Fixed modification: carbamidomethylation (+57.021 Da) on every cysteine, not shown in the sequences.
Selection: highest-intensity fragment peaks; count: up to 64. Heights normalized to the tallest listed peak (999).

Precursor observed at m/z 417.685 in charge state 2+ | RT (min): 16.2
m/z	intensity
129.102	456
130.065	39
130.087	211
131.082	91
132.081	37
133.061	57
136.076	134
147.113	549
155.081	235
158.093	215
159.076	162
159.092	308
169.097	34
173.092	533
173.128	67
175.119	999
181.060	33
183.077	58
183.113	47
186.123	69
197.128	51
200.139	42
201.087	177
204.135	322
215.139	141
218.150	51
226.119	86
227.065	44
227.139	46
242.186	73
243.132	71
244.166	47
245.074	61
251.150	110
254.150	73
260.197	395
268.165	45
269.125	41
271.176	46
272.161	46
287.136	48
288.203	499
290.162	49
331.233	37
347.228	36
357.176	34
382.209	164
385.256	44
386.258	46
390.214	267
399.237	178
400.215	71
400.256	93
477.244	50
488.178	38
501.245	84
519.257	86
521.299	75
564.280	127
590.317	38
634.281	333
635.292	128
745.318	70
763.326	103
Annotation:
ion	m/z
y1	147.113
y2	204.135
y3	390.214
y4	519.257
y5	634.281
y6	763.326
b2	201.087
y1-18	129.102
y1-17	130.087
y2-18	186.123
y4-18	501.245
y6-18	745.318
b2-18	183.077
a2	173.092
int(DEWG)	488.178
imm(W)	159.092
Proposed peptides:
1) AEDEWGK (0.99)
PTMs: none
Chemical formula: C36H51N9O14
Calculated mass: 833.3555 Da
Bond coverage: 6 of 6
Protein's organism: Homo sapiens
Neutral mass: 833.355 Da
Stretches of unproven order: none

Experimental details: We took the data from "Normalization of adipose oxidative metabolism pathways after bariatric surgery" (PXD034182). The sample originates from Homo sapiens. The proteins underwent trypsin digestion. Setup: Q Exactive HF, HCD.